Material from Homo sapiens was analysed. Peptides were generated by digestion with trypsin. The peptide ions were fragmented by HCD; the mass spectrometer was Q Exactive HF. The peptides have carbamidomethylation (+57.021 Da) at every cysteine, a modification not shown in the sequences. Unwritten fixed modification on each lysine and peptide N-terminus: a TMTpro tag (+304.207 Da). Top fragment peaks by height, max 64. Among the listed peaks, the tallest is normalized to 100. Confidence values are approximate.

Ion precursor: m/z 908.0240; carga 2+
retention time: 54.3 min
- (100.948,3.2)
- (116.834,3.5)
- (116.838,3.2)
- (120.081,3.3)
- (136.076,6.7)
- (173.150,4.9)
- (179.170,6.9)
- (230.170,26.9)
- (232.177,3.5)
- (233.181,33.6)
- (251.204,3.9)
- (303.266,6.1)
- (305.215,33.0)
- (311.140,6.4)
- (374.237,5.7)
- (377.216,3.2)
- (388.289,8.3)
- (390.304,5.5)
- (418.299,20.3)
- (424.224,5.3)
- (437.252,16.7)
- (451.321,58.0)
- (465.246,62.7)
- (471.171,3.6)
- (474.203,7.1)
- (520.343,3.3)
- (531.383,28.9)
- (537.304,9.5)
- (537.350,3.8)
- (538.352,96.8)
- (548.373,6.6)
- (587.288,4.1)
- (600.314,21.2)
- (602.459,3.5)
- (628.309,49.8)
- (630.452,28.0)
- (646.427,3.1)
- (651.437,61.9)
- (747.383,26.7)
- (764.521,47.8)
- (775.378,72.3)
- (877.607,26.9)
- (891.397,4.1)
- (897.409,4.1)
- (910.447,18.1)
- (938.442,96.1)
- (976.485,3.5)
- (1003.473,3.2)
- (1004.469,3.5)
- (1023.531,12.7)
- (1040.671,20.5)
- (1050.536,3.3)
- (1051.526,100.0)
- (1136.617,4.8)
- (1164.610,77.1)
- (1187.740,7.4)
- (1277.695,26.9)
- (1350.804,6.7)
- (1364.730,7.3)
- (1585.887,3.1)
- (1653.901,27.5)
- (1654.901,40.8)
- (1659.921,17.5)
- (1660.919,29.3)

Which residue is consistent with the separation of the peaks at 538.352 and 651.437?
Gap of 113.085 observed, consistent with residue mass 113.084 for leucine or isoleucine (L/I).

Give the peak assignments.
imm F 120.081
imm Y 136.076
tag ion 305.215
int. YF 311.140
int. FYL 424.224
a1 437.252
y1 451.321
b1 465.246
int. YFY 474.203
y2-H2O 520.343
int. FYLL 537.304
y2 538.352
int. YFYL 587.288
a2 600.314
b2 628.309
y3 651.437
a3 747.383
y4 764.521
b3 775.378
y5 877.607
a4 910.447
b4 938.442
a5 1023.531
y6 1040.671
b5 1051.526
a6 1136.617
b6 1164.610
y7 1187.740
b7 1277.695
y8 1350.804
b8 1364.730

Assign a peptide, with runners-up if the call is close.
CYFYLLISK
Est. probability: 0.99